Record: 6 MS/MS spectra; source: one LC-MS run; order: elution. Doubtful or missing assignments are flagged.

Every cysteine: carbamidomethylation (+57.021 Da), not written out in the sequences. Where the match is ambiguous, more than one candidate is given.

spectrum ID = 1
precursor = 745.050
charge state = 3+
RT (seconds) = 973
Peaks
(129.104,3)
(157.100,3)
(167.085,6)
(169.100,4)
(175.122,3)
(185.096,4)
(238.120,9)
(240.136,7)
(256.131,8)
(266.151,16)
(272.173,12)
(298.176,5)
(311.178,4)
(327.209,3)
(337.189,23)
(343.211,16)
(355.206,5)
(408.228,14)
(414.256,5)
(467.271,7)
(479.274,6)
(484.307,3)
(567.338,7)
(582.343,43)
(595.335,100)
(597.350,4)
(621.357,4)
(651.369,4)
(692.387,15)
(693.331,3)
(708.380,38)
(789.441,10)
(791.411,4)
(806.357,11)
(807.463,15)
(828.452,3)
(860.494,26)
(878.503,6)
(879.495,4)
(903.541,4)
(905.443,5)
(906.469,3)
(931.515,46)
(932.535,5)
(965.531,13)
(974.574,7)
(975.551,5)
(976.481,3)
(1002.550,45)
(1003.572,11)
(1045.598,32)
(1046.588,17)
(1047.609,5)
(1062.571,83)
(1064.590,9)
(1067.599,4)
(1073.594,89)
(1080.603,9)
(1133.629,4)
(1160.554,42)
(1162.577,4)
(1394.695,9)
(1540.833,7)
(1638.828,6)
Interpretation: RAPAAQPPAAAAPSAVGS[Phospho]PAAAPR
Conf.: 99%
Cleavages seen: 12 of 23
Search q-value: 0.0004
Interpreted peaks: 175.12 y1, 272.17 y2, 343.21 y3, 582.34 y6, 806.36 y8, 1160.55 y12, 1638.83 y18, 467.27 b5, 595.34 b6, 298.18 b6 2+, 692.39 b7, 789.44 b8, 931.52 b10, 1002.55 b11, 1073.59 b12, 651.37 y7-H3PO4, 708.38 y8-H3PO4, 965.53 y11-H3PO4, 1062.57 y12-H3PO4, 1540.83 y18-H3PO4, 567.34 a6, 1045.60 a12, 129.10 int(VG-CO), 157.10 int(VG), 169.10 int(AP), 238.12 int(APS-H2O), 240.14 int(APA), 256.13 int(APS), 266.15 int(PPA), 337.19 int(PPAA), 408.23 int(PPAAA)

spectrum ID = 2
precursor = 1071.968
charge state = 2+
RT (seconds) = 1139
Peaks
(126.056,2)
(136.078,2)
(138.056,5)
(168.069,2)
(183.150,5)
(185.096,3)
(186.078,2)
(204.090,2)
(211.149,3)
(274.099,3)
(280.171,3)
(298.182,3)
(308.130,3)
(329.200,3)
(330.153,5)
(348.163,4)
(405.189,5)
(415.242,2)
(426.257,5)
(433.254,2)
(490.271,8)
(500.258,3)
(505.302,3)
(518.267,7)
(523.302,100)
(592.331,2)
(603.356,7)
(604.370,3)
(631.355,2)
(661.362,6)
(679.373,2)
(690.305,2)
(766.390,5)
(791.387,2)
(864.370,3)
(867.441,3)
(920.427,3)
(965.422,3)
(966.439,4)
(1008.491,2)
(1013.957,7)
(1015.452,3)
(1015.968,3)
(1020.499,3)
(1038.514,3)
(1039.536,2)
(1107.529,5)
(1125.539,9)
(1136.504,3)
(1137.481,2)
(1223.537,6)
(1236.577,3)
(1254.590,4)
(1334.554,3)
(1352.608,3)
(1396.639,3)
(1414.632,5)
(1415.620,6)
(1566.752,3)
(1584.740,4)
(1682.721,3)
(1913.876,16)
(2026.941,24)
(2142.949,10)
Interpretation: LPSYGLCESGNTSSS[Phospho]PPGPR
Conf.: 99%
Cleavages seen: 13 of 19
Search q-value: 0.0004
Interpreted peaks: 329.20 y3, 426.26 y4, 523.30 y5, 690.31 y6, 864.37 y8, 965.42 y9, 1682.72 y16, 211.15 b2, 298.18 b3, 518.27 b5, 631.36 b6, 791.39 b7, 920.43 b8, 592.33 y6-H3PO4, 766.39 y8-H3PO4, 867.44 y9-H3PO4, 1038.51 y11-H3PO4, 1125.54 y12-H3PO4, 1254.59 y13-H3PO4, 1334.55 y13-H2O, 1414.63 y14-H3PO4, 1584.74 y16-H3PO4, 966.44 y19-H3PO4 2+, 280.17 b3-H2O, 500.26 b5-H2O, 183.15 a2, 490.27 a5, 603.36 a6, 2142.95 prec, 185.10 int(PS), 308.13 int(SYG), 348.16 int(PSY), 136.08 Y immonium

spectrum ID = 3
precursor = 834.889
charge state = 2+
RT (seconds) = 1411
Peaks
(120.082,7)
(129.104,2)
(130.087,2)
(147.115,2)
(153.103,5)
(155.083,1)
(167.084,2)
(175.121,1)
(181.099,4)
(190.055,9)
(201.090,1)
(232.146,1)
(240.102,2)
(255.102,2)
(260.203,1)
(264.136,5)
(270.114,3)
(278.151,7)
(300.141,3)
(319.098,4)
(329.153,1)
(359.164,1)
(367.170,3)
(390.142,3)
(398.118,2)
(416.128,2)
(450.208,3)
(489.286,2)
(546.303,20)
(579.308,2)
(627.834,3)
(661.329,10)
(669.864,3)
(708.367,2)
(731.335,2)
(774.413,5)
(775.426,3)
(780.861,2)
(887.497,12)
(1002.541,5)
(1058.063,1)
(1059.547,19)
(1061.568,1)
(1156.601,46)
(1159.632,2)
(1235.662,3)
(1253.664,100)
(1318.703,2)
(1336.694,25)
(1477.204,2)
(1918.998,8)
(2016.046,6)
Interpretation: FST[Phospho]PPGDLLDGGLSGR
Conf.: 85%
Other contenders: FS[Phospho]TPPGDLLDGGLSGR, probability 15%
The site of the modification is ambiguous.
Cleavages seen: 11 of 15
Interpreted peaks for the first candidate: 175.12 y1, 232.15 y2, 489.29 y5, 546.30 y6, 661.33 y7, 774.41 y8, 887.50 y9, 1002.54 y10, 1059.55 y11, 1156.60 y12, 1253.66 y13, 416.13 b3, 1235.66 y13-H2O, 1336.69 y14-H3PO4, 398.12 b3-H2O, 155.08 int(PG), 120.08 F immonium

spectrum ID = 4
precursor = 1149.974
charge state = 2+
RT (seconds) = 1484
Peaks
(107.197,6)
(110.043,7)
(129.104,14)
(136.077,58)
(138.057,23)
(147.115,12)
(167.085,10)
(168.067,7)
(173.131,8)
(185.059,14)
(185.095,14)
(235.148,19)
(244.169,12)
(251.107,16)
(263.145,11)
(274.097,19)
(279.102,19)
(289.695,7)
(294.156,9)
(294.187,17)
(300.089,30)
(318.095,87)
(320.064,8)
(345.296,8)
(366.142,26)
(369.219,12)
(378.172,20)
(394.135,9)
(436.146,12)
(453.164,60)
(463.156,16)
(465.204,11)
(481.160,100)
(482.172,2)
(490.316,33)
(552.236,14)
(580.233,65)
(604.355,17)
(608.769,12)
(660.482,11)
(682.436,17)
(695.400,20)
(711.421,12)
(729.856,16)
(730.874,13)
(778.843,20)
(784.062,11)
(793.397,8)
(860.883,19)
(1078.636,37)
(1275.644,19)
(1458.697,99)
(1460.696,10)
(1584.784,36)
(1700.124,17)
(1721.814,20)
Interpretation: DSDYVYPSLES[Phospho]DEDNPVFK
Conf.: 75%
Other contenders: DSDYVYPS[Phospho]LESDEDNPVFK, probability 15%
The site of the modification is ambiguous.
Interpreted peaks for the first candidate: 147.12 y1, 294.19 y2, 490.32 y4, 604.36 y5, 778.84 y13 2+, 318.10 b3, 481.16 b4, 580.23 b5, 129.10 y1-H2O, 1458.70 y13-H3PO4, 729.86 y13-H3PO4 2+, 185.06 b2-H2O, 300.09 b3-H2O, 463.16 b4-H2O, 552.24 a5, 167.09 int(PS-H2O), 185.10 int(PS), 235.15 int(YV-CO), 251.11 int(DY-CO), 263.15 int(YV), 279.10 int(DY), 378.17 int(DYV), 465.20 int(SDYV), 136.08 Y immonium

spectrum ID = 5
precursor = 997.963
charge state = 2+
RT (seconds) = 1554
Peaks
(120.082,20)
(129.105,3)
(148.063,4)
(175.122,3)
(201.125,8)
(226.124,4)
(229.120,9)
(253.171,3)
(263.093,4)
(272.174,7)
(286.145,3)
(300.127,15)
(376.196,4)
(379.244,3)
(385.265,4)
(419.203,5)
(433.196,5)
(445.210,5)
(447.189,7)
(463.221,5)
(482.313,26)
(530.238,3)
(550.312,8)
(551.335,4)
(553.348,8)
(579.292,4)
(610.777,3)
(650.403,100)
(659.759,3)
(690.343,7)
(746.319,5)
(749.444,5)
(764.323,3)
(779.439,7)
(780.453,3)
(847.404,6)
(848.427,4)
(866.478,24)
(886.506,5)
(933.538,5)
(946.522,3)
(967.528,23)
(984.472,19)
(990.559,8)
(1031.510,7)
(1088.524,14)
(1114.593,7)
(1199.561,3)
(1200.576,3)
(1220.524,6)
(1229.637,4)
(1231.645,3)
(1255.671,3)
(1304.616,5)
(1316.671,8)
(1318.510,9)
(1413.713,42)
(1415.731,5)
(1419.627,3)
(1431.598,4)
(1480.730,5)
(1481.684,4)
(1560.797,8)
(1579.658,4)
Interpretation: DLFSLDSEGPSPTS[Phospho]PPLR
Conf.: 95%
Cleavages seen: 11 of 17
Interpreted peaks: 175.12 y1, 385.27 y3, 482.31 y4, 847.40 y7, 1031.51 y9, 1088.52 y10, 1304.62 y12, 1419.63 y13, 229.12 b2, 376.20 b3, 463.22 b4, 551.34 y5-H3PO4, 749.44 y7-H3PO4, 1199.56 y11-H2O, 445.21 b4-H2O, 201.13 a2, 120.08 F immonium

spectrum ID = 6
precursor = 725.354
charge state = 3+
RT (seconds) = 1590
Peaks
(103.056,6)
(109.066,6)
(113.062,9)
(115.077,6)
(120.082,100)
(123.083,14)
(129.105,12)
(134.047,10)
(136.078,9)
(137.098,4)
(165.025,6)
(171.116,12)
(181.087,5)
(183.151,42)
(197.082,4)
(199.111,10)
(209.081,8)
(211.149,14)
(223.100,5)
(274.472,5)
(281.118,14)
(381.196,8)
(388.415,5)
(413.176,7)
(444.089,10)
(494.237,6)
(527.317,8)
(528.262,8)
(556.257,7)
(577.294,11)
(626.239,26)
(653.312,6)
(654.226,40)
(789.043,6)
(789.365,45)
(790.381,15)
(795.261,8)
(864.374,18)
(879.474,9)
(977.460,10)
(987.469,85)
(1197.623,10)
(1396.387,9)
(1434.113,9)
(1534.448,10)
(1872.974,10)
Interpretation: M[Oxidation]ES[Phospho]PIPILPLPTPDAETEK
Conf.: 90%
Cleavages seen: 7 of 18
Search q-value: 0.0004
Interpreted peaks: 577.29 y5, 789.37 y7, 987.47 y9, 494.24 y9 2+, 1197.62 y11, 444.09 b3, 654.23 b5, 864.37 b7, 977.46 b8, 129.11 y1-H2O, 556.26 b5-H3PO4, 653.31 b6-H3PO4, 879.47 b8-H3PO4

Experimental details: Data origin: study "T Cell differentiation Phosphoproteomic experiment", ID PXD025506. The sample material stems from Mus musculus. Sample details: strain: D10.G4.1 T cell line; material: CD4+ T cells; time: 10 min; medium: RPMI 1640 with 10% fetal bovine serum and IL-2; extract: Fe-NTA phosphopeptide enrichment of tryptic digest. Proteolysis was carried out with trypsin. Data acquired on Q Exactive HF.